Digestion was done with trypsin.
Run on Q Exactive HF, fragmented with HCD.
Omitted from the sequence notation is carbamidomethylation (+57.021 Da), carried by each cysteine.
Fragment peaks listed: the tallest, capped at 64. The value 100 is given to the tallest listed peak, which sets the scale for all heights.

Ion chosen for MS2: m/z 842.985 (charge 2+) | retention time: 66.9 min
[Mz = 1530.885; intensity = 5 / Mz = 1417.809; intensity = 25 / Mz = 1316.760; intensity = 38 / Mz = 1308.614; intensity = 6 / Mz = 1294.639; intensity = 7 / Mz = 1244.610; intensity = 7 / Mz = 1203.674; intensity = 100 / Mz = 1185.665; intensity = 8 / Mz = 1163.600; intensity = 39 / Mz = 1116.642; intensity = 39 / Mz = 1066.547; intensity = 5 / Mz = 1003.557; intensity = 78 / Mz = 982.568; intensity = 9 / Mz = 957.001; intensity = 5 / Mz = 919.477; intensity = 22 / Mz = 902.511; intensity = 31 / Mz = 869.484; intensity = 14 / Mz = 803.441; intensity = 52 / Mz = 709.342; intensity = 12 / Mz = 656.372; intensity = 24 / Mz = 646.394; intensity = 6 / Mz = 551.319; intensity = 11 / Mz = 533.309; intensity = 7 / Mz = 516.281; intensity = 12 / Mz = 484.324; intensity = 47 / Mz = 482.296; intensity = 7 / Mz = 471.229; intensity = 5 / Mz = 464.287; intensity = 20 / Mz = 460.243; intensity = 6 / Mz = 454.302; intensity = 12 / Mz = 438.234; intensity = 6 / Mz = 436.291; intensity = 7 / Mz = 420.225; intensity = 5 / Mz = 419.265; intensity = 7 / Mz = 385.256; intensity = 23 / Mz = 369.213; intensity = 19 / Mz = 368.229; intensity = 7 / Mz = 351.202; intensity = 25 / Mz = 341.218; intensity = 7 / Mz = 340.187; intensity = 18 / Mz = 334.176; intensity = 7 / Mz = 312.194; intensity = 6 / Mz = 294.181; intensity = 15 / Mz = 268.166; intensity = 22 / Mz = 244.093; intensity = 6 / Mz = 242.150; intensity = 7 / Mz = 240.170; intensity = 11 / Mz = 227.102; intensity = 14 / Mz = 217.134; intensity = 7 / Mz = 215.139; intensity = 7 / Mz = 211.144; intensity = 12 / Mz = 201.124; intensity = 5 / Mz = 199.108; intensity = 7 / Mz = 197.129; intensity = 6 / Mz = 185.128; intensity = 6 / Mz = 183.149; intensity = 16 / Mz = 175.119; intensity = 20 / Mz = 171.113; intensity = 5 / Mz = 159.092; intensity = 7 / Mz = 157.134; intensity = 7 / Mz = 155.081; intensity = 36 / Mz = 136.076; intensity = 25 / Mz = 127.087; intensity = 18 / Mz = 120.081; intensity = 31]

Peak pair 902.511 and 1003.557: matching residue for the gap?
The gap amounts to 101.046; the matching residue is threonine (T) at residue mass 101.048.

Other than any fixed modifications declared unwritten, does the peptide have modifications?
No, there is none to report.

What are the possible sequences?
GPLTLSLTVFGDVPLR
Conf.: high, 99%

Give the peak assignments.
120.081 Imm-F; 127.087 a2; 155.081 b2; 175.119 y1; 183.149 PL-CO internal; 197.129 VP internal; 201.124 LS internal; 211.144 PL internal; 215.139 LT internal; 240.170 a3; 268.166 b3; 294.181 PLT-H2O internal; 312.194 PLT internal; 341.218 a4; 351.202 b4-H2O; 368.229 y3-NH3; 369.213 b4; 385.256 y3; 454.302 a5; 464.287 b5-H2O; 482.296 b5; 484.324 y4; 551.319 b6-H2O; 656.372 y6; 803.441 y7; 902.511 y8; 1003.557 y9; 1116.642 y10; 1185.665 y11-H2O; 1203.674 y11; 1316.760 y12; 1417.809 y13; 1530.885 y14

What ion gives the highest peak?
The ion y11 gives the peak at m/z 1203.674; it corresponds to the last 11 residues (SLTVFGDVPLR), charge 1+.

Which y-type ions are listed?
y1, y3, y4, y6, y7, y8, y9, y10, y11, y12, y13 and y14.

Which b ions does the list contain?
b2, b3, b4 and b5.

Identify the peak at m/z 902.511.
Assignment for m/z 902.511: y8, i.e. the last 8 residues (VFGDVPLR), charge 1+.